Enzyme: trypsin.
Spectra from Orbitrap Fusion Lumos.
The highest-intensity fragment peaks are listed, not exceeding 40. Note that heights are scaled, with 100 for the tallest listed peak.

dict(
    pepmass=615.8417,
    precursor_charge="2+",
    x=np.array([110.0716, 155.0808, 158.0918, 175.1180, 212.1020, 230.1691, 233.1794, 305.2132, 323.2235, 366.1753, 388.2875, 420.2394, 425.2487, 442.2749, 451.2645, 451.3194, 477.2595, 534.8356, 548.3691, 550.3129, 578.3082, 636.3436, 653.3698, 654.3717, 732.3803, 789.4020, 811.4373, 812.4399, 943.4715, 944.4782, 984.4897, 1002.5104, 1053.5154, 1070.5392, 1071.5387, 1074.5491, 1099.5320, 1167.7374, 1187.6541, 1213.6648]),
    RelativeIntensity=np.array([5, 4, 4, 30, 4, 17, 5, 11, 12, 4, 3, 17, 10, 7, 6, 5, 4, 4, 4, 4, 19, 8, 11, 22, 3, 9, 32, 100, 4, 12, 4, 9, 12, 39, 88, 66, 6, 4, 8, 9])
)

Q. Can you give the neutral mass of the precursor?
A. 1229.669 Da; that is (m/z − 1.00728) times 2.

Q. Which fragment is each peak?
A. 175.12 [y1 +R]; 442.27 [y4 +PGI]; 653.37 [y7 +PGG]; 811.44 [y9 +GT]; 420.24 [b1 +[TMTpro]-D]; 477.26 [b2 +G]; 578.31 [b3 +T]; 732.38 [b5 +PG]; 789.40 [b6 +G]; 943.47 [b8 +PG]; 158.09 [y1-17]; 425.25 [y4-17]; 636.34 [y7-17]; 550.31 [a3]; 212.10 [PGG internal]; 366.18 [PGGPG internal]; 305.21 [whole tag]

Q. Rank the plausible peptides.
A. [TMTpro]-DGTPGGPGIR
Match probability: 99%

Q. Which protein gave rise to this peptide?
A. Collagen alpha-1(III) chain (Col3a1, P08121), residues 526 to 535.

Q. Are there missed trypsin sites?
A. Missed sites: 0.

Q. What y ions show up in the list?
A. y1, y4, y7 and y9.

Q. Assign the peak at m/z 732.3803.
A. m/z 732.3803 is b5: the first 5 residues (DGTPG), charge 1+.